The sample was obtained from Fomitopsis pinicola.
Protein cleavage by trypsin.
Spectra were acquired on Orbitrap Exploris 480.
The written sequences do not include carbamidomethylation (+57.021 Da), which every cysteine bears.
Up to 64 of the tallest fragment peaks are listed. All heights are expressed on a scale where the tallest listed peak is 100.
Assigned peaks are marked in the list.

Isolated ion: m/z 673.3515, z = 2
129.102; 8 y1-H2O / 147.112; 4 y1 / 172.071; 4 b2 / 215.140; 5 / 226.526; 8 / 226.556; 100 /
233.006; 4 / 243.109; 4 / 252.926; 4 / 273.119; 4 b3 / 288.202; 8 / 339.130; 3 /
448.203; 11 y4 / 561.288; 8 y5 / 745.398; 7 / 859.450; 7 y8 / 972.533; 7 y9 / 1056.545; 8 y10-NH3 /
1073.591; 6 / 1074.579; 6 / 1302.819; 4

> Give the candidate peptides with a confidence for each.
NGTTLNAIIGEDK
Estimated confidence: 99%